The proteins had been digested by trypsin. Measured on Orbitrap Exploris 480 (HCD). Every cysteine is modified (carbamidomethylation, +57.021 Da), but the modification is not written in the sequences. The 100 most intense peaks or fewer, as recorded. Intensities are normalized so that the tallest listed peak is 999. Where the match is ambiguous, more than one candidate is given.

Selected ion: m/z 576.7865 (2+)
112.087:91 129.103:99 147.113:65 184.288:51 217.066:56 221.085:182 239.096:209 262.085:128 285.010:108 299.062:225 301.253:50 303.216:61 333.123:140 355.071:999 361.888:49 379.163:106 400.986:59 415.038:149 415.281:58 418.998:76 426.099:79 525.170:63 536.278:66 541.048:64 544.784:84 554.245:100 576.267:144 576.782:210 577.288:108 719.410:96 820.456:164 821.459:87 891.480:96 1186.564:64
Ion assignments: imm. R-NH3 112.087; y1-H2O+ 129.103; y1+ 147.113; b2+ 262.085; y2+ 303.216; b3+ 333.123; y6+ 719.410; y7+ 820.456; y7+ 13C 821.459; y8+ 891.480
Peptide: M(ox)NATSLTDRK
Probability: 99%
Modifications: oxidation on M1 | Theoretical neutral mass: 1151.5605 Da | Precursor mass error: -1.8 ppm | Bond coverage: 5 of 9 | Observed mass: 1151.558 Da